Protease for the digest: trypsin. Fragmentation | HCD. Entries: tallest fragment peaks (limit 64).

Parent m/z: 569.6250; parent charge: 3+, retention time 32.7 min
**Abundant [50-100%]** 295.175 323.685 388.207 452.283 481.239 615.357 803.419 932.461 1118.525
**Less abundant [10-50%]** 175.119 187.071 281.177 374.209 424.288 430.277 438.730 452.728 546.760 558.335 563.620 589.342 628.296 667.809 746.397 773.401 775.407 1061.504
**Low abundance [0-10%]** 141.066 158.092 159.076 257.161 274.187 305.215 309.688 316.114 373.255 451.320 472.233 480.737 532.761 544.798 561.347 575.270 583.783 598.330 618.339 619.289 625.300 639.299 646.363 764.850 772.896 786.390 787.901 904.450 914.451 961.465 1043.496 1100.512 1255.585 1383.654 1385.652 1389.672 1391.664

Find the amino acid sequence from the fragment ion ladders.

From precursor m/z 569.6250 and charge 3+, the neutral mass comes to 1705.853 Da.

y-ion ladder, read starting at the C-terminus, from H2O plus a proton (19.018):
y1 175.119: +156.101 = R
y2 274.187: +99.068 = V
y3 373.255: +99.068 = V
y4 430.277: +57.022 = G
y5 558.335: +128.058 = Q
y6 615.357: +57.022 = G
y7 746.397: +131.040 = M
y8 803.419: +57.022 = G
y9 932.461: +129.042 = E
y10 1061.504: +129.043 = E
y11 1118.525: +57.021 = G
y12 1255.585: +137.060 = H
Taking the last y ion from MH+ leaves 451.28 = F with the terminal +304.21

b series from the N-terminal end, starting value H+ (1.007):
b1 452.283: +451.276 = F with the terminal +304.21
b2 589.342: +137.059 = H
b3 646.363: +57.021 = G
b4 775.407: +129.044 = E
b5 904.450: +129.043 = E
b6 961.465: +57.015 = G

The matched peptide is [+304.2071]-FHGEEGMGQGVVR, calculated mass 1705.853 Da.

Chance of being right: 99%
Fragment ions: 175.119 y1 | 274.187 y2 | 373.255 y3 | 430.277 y4 | 558.335 y5 | 615.357 y6 | 746.397 y7 | 803.419 y8 | 932.461 y9 | 1061.504 y10 | 1118.525 y11 | 1255.585 y12 | 628.296 y12++ | 452.283 b1 | 589.342 b2 | 295.175 b2++ | 646.363 b3 | 323.685 b3++ | 775.407 b4 | 388.207 b4++ | 904.450 b5 | 452.728 b5++ | 961.465 b6 | 481.239 b6++ | 546.760 b7++ | 575.270 b8++ | 639.299 b9++ | 667.809 b10++ | 158.092 y1-NH3 | 257.161 y2-NH3 | 598.330 y6-NH3 | 786.390 y8-NH3 | 914.451 y9-H2O | 1043.496 y10-H2O | 1100.512 y11-H2O | 619.289 y12-H2O++ | 472.233 b6-H2O++ | 424.288 a1 | 561.347 a2 | 563.620 p-H2O+++ | 159.076 GE-CO internal | 187.071 GE internal | 316.114 GEE internal | 305.215 cleaved tag